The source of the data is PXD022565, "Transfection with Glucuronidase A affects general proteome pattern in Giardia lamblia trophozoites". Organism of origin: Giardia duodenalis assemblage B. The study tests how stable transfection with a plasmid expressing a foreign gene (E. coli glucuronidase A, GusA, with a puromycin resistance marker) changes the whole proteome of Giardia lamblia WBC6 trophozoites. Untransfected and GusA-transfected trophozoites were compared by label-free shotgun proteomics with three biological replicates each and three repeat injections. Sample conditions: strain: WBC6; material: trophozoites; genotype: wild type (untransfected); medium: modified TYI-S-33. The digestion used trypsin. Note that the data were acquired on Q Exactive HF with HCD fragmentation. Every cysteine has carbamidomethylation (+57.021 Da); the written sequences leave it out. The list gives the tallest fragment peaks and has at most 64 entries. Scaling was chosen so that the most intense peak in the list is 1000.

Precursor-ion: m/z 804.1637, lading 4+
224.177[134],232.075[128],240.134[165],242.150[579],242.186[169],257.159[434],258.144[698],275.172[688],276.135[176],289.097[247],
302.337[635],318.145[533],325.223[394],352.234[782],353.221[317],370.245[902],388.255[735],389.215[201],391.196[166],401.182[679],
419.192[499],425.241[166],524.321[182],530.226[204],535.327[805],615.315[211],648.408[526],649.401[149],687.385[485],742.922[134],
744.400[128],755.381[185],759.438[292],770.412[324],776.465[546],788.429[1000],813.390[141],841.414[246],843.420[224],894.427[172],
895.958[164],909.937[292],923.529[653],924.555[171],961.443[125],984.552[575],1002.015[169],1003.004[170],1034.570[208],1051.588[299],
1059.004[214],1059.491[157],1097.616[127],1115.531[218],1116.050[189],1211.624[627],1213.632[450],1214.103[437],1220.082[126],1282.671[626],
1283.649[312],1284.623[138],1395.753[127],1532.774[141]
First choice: KIQPGYTPVIDCHTAHIACQFQLFLQK
P(correct): 0.99
PTMs: only the fixed ones
Formula: C146H225N39O39S2
Matched intensity: 76%
Bond coverage: 19 of 26
Source protein: Elongation factor 1-alpha (QR46_4633, A0A132NMZ1)
Position in protein: 341-367
Protein's organism: Giardia duodenalis
Measured neutral mass: 3212.626 Da
Order not fixed by the main ion series: K1-I2, P4-G5, P8-V9, D11-H13, T14-A15, Q26-K27
Matched peaks: 275.172 [y2], 388.255 [y3], 535.327 [y4], 648.408 [y5], 776.465 [y6], 923.529 [y7], 1051.588 [y8], 1211.624 [y9], 1282.671 [y10], 1395.753 [y11], 1059.004 [y17(2+)], 1115.531 [y18(2+)], 1213.632 [y20(2+)], 242.186 [b2], 370.245 [b3], 524.321 [b5], 687.385 [b6], 788.429 [b7], 984.552 [b9], 1097.616 [b10], 755.381 [b13(2+)], 841.414 [b15(2+)], 909.937 [b16(2+)], 1002.015 [b18(2+)], 813.390 [b21(3+)], 257.159 [y2-18], 258.144 [y2-17], 759.438 [y6-17], 1034.570 [y8-17], 224.177 [b2-18], 352.234 [b3-18], 353.221 [b3-17], 770.412 [b7-18], 232.075 [int. AC], 242.150 [int. IQ], 276.135 [int. QF], 289.097 [int. CQ], 318.145 [int. PGY], 419.192 [int. PGYT], 425.241 [int. PVID], 615.315 [int. PGYTPV]